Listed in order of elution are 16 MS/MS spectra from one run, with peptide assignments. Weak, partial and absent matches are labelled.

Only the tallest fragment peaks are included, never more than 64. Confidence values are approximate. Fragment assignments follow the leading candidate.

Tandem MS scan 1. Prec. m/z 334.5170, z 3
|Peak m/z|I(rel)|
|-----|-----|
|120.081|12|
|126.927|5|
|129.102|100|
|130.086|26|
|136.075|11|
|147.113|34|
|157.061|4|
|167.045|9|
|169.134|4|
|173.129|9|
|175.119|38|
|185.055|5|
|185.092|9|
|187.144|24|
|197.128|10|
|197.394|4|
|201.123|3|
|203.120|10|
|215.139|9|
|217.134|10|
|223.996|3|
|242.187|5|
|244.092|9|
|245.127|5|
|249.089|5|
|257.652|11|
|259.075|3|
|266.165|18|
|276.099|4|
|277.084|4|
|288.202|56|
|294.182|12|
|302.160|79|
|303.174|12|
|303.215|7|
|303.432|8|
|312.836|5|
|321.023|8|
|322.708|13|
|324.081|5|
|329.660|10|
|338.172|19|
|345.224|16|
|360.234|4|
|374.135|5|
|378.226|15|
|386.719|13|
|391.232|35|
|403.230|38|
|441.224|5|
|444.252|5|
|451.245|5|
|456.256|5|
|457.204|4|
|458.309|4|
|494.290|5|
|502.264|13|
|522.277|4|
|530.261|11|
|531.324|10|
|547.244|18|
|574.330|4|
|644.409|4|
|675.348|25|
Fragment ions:
- 288.202: y2
- 175.119: y1
- 403.230: y3
- 266.165: y4^2
- 378.226: y6-NH3^2
- 322.708: y5^2
- 257.652: y4-NH3^2
- 531.324: y4
- 444.252: y7^2
- 644.409: y5
Possible sequences:
#1 NDQIKDLR (good)
Elemental formula: C41H72N14O15
Monoisotopic mass: 1000.5302 Da
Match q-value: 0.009

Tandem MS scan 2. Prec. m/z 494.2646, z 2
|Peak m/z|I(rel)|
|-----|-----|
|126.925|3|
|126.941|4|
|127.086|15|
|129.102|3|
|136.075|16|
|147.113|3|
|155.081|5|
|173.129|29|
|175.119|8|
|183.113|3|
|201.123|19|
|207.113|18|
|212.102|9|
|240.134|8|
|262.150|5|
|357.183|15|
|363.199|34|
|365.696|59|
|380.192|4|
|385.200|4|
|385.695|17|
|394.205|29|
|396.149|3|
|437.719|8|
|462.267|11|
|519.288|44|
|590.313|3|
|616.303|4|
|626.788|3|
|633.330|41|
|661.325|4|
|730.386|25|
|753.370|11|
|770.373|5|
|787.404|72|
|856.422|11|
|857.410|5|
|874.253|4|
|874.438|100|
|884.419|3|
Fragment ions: no assignments
Possible sequences: no confident match

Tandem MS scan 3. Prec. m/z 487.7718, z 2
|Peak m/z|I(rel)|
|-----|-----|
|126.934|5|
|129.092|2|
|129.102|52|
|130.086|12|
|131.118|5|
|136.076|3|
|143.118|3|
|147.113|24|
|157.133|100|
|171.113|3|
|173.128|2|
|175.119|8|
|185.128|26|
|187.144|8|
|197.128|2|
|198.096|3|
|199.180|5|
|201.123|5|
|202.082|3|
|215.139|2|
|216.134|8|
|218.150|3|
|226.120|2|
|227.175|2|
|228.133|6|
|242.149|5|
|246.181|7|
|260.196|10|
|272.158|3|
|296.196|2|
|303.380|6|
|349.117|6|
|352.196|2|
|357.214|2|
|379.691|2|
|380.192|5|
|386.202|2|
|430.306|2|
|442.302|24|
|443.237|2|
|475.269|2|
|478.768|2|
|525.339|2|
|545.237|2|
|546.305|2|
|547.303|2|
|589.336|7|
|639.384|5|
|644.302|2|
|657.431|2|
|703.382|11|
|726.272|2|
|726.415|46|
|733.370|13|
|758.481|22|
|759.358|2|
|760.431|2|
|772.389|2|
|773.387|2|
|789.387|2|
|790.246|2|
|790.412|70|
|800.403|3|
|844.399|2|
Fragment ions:
- 157.133: a2
- 790.412: y7
- 129.102: y1-H2O
- 726.415: y7-CH4SO
- 185.128: b2
- 442.302: y4
- 147.113: y1
- 130.086: y1-NH3
- 703.382: y6
- 589.336: y5
- 246.181: y2
- 349.117: internal-SNM[+15.9949]
- 639.384: y6-CH4SO
- 201.123: internal-LS
- 202.082: internal-SN
- 272.158: b3
- 386.202: b4
- 773.387: y7-NH3
- 197.128: internal-PV
- 525.339: y5-CH4SO
- 478.768: p-H2O^2
- 296.196: internal-PVV
- 173.128: internal-LS-CO
- 352.196: y6^2
Possible sequences:
#1 ALSNM[+15.9949]PVVK (good)
Elemental formula: C42H75N11O13S
Monoisotopic mass: 973.5267 Da
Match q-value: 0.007

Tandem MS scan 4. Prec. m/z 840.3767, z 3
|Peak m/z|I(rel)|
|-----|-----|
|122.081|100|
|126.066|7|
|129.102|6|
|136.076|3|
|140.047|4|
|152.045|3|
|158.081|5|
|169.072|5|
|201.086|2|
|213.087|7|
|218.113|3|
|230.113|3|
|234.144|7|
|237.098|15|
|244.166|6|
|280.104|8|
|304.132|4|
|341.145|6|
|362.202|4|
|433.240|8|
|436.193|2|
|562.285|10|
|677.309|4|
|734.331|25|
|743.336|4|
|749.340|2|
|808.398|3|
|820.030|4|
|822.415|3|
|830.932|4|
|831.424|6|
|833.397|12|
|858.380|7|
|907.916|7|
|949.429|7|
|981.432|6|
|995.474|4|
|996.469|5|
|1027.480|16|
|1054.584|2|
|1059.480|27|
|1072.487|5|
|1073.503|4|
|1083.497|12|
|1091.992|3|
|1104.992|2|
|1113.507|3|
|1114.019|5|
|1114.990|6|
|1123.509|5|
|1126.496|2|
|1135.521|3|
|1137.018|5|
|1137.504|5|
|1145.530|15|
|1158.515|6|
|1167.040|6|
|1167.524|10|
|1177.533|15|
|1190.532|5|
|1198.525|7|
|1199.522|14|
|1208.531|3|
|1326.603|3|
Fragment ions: no assignments
Possible sequences: no peptide assigned

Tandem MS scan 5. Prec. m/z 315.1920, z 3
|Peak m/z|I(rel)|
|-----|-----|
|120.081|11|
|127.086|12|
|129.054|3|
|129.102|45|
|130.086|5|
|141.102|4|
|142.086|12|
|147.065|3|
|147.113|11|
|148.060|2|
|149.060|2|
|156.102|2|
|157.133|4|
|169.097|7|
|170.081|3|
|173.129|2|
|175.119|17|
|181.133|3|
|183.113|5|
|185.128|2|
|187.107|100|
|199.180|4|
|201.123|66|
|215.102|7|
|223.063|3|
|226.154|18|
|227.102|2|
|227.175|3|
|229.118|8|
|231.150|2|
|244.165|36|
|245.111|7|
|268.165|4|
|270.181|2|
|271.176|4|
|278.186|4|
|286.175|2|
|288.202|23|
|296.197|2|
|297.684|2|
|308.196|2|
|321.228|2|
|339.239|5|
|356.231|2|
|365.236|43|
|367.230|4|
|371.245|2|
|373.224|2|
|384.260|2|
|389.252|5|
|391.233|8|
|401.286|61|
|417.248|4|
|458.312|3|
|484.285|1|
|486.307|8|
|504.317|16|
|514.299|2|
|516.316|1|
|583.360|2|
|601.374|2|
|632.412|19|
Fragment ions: no assignments
Possible sequences: unassigned

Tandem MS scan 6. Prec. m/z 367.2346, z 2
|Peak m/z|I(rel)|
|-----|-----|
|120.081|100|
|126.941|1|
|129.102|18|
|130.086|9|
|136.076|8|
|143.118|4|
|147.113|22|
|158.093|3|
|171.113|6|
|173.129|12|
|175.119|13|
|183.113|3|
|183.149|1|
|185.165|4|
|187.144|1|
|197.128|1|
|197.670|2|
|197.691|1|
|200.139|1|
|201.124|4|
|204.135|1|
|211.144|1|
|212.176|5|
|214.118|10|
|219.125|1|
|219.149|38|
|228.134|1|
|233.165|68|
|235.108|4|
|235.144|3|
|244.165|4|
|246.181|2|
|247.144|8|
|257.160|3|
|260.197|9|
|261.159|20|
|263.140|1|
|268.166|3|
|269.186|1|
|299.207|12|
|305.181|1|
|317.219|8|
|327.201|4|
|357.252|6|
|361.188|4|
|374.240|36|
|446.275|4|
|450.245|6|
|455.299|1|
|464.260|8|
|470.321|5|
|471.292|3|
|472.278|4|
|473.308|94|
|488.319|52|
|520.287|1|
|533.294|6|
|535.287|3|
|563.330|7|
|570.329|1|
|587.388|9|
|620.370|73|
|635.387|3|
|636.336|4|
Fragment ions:
- 120.081: immonium F
- 473.308: y5
- 233.165: a2
- 219.149: internal-FV-CO
- 374.240: y4
- 147.113: y1
- 261.159: b2
- 129.102: y1-H2O
- 299.207: y3-H2O
- 214.118: internal-VGG
- 130.086: y1-NH3
- 260.197: y2
- 317.219: y3
- 247.144: internal-FV
- 171.113: internal-GL
- 143.118: internal-GL-CO
- 361.188: internal-FVGG
- 327.201: internal-VGGL
- 228.134: internal-GGL
Possible sequences:
#1 LFVGGLK (good)
Elemental formula: C36H60N8O8
Monoisotopic mass: 732.4534 Da

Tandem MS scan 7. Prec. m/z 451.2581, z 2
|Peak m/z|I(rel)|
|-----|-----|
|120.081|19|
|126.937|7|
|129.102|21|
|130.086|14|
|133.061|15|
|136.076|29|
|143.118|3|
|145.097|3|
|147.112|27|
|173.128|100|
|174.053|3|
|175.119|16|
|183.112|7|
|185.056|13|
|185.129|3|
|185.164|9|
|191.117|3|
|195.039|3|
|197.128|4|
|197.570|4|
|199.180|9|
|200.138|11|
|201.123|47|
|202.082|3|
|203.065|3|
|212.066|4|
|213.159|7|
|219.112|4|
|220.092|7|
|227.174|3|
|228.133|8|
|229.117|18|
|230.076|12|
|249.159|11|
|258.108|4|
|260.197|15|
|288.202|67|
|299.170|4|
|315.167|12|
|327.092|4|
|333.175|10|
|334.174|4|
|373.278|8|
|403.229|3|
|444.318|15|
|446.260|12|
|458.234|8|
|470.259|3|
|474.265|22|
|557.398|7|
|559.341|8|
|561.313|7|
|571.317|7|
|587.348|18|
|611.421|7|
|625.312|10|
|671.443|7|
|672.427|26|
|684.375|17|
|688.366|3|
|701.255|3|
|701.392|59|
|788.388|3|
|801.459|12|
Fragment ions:
- 173.128: a2
- 288.202: y2
- 701.392: y6
- 201.123: b2
- 474.265: y4
- 229.117: internal-DL
- 587.348: y5
- 175.119: y1
- 315.167: b3
- 200.138: internal-LN-CO
- 228.133: internal-LN
- 183.112: b2-H2O
- 299.170: internal-NLA
- 403.229: y3
- 185.129: internal-LA
Possible sequences:
#1 SLNLADLR (good)
Elemental formula: C38H68N12O13
Monoisotopic mass: 900.5029 Da
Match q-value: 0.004

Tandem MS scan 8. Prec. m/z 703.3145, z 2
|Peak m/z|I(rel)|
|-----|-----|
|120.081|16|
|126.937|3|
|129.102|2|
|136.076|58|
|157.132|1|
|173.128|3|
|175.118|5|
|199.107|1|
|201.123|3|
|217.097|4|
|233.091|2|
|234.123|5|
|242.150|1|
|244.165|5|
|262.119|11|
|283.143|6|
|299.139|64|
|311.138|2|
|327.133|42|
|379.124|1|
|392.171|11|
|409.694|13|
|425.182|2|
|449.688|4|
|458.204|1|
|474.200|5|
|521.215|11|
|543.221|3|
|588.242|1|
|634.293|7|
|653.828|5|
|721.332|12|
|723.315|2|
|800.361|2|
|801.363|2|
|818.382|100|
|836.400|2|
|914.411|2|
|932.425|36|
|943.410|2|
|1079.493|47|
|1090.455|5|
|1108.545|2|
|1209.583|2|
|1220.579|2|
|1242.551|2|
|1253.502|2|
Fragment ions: no assignments
Possible sequences: no peptide assigned

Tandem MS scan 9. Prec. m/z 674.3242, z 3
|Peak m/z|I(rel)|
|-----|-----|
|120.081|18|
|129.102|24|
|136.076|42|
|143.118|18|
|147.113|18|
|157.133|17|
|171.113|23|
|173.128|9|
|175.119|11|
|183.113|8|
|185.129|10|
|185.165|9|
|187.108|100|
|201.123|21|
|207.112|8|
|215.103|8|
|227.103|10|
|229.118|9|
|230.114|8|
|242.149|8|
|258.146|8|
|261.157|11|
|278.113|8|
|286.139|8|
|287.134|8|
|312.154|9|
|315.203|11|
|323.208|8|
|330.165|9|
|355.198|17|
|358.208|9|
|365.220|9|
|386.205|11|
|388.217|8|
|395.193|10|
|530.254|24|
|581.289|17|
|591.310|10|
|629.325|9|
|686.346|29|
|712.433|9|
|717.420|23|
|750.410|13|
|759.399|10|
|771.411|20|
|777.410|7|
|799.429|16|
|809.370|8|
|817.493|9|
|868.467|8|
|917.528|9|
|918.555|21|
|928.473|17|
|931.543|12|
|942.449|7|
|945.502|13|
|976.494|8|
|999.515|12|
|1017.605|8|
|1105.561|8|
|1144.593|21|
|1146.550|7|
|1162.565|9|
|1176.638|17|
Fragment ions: no assignments
Possible sequences: unassigned

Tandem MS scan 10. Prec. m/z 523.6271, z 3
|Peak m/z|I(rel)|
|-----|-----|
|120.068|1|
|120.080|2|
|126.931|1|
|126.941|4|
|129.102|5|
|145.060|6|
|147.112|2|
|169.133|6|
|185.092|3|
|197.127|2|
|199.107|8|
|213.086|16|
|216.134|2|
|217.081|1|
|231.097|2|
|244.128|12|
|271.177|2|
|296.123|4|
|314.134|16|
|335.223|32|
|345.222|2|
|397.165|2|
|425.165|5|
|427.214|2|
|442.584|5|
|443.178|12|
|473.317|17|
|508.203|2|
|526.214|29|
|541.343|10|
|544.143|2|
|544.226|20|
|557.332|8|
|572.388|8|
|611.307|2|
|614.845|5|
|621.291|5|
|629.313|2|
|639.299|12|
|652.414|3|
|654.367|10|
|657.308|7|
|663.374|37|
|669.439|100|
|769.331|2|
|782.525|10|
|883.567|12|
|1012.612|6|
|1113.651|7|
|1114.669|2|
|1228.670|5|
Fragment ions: no assignments
Possible sequences: unassigned

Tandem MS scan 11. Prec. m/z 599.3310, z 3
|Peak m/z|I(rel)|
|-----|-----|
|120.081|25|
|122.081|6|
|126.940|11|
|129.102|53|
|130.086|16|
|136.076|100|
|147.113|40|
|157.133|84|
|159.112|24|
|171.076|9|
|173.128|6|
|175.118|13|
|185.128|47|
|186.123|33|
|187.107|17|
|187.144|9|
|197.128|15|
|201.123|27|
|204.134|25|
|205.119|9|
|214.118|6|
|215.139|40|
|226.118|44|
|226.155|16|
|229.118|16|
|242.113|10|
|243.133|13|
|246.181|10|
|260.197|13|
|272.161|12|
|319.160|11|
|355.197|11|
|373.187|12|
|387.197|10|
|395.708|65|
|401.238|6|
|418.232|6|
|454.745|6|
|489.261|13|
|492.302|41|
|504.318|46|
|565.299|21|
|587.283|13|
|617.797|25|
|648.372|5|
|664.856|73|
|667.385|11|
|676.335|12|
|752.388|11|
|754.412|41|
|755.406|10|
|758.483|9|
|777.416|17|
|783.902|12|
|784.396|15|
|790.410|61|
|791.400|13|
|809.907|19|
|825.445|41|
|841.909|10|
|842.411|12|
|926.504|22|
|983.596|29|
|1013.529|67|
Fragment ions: no assignments
Possible sequences: no peptide assigned

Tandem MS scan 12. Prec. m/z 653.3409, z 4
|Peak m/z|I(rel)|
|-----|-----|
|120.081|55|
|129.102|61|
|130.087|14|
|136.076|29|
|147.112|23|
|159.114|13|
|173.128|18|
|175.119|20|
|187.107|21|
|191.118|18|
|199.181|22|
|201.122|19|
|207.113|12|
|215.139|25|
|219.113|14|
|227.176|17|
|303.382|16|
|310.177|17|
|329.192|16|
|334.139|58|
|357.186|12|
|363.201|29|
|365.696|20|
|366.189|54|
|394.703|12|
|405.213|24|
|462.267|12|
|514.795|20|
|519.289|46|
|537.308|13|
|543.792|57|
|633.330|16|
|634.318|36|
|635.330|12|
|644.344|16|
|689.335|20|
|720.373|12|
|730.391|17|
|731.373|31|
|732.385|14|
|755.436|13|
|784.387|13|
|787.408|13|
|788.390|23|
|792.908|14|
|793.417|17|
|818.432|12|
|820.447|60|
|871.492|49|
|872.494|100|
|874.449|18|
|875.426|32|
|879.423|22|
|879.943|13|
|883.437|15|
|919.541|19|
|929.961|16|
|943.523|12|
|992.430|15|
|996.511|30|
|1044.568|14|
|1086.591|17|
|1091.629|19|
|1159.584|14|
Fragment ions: no assignments
Possible sequences: no confident match

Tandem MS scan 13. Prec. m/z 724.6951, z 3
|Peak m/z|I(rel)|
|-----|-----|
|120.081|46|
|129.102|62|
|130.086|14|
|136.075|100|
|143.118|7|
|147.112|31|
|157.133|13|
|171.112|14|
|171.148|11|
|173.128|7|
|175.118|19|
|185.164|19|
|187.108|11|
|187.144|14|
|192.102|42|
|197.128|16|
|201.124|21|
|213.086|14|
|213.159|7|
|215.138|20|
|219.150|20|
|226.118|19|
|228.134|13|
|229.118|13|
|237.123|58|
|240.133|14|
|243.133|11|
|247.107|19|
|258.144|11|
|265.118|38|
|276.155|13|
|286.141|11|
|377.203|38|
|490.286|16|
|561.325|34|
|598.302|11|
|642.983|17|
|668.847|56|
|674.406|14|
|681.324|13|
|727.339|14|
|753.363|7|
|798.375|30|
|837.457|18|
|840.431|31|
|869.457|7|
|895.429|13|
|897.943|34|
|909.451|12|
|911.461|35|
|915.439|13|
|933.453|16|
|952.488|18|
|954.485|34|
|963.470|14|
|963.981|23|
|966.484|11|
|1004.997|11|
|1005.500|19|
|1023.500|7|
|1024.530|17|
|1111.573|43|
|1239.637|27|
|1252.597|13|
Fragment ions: no assignments
Possible sequences: unknown

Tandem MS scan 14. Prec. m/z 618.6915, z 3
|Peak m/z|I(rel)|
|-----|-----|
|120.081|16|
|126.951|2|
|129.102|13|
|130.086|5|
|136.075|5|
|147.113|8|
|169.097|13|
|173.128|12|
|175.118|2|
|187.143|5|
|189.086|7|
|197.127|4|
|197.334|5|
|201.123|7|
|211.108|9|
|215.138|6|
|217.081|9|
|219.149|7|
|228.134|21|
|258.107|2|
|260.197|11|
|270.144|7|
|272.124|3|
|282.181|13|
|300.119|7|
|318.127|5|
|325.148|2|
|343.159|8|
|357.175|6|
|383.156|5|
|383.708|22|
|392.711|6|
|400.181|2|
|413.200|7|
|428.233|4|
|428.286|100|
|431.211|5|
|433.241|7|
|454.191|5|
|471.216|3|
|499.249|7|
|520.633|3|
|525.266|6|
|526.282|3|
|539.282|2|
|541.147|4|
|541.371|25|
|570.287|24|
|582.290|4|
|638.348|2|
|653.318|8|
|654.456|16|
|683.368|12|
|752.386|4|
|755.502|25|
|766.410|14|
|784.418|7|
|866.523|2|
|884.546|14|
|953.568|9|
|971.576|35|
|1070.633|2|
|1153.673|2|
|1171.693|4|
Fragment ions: no assignments
Possible sequences: not identified

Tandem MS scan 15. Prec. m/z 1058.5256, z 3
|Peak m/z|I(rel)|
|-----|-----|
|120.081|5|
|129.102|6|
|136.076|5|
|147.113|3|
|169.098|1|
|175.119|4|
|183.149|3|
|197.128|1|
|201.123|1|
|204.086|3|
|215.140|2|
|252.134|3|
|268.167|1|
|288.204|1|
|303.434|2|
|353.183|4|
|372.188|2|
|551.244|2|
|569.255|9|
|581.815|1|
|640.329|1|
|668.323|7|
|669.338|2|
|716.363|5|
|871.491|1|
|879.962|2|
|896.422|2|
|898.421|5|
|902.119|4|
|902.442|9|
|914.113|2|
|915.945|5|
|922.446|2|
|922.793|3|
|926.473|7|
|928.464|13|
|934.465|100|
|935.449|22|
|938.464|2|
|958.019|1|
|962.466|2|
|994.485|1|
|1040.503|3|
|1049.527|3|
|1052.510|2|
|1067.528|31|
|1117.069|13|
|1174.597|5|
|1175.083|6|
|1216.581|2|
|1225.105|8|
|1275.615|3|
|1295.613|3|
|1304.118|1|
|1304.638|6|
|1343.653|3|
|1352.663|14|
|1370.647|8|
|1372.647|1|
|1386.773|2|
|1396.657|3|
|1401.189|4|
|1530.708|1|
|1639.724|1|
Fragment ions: no assignments
Possible sequences: unknown

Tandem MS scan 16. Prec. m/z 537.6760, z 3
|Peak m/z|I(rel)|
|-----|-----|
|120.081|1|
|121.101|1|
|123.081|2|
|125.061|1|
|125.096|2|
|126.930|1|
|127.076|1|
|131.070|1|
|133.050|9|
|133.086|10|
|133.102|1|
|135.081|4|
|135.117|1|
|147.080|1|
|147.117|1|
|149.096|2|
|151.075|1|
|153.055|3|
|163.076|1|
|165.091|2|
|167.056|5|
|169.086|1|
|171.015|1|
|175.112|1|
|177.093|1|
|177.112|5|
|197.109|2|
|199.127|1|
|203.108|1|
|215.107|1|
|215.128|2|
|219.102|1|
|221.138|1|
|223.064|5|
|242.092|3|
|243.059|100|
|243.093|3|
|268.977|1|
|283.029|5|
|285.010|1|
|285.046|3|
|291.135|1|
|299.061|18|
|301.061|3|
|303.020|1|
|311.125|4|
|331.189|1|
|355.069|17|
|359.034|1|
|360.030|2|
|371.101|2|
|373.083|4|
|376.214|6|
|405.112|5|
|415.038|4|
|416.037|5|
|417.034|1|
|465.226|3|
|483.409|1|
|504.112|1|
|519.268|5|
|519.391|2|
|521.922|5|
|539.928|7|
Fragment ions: no assignments
Possible sequences: no peptide assigned

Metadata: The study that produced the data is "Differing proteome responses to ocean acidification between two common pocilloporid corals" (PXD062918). In terms of species, the sample is from Stylophora pistillata. Tissue lysed in 5% SDS buffer with grinding and sonication, reduced (DTT), alkylated (IAA), ethanol-precipitated, digested with trypsin, C18 SPE desalted; label-free LC-MS/MS on Q Exactive HF (P. damicornis) and Orbitrap Fusion Lumos. The sample: material: whole body tissue; treatment: seawater pCO2 ~940 ppm; time: 62 days; medium: seawater at 28 C; method: Q Exactive HF, label-free. Enzyme used for proteolysis: trypsin. Fragmentation by HCD.